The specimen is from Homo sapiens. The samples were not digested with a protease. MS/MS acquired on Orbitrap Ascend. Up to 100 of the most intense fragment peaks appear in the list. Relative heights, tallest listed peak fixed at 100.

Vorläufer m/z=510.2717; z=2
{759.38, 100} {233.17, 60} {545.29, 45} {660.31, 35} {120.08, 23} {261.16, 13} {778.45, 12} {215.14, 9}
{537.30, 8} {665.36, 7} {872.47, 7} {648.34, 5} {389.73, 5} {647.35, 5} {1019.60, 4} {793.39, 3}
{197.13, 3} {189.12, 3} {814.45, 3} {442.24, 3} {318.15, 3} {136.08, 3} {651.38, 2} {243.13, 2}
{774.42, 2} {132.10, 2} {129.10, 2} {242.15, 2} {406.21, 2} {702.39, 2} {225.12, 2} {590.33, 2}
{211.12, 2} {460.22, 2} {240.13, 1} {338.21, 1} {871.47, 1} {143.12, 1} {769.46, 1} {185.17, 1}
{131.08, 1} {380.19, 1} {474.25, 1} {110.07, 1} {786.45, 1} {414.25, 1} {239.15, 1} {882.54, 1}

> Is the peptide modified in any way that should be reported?
No reportable modification.

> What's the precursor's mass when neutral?
The neutral mass is 1018.529 Da, from (m/z − 1.00728) × 2.

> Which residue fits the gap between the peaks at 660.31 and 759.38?
Between the peaks lies a gap of 99.07, matching valine (V), for which the residue mass is 99.07.

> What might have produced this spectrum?
FIVDARPAM (high)

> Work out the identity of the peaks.
759.38 y7
233.17 a2
545.29 y5
660.31 y6
120.08 F immonium
261.16 b2
872.47 y8
442.24 internal-VDAR
318.15 y3
702.39 b6
380.19 y7++
474.25 y4

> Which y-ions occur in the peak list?
y3, y4, y5, y6, y7 and y8.

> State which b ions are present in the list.
b2 and b6.

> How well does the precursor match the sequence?
The calculated m/z equals 510.2708; accordingly, the error equals +1.8 ppm.

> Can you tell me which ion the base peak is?
m/z 759.38, ion y7, the last 7 residues (VDARPAM), charge 1+.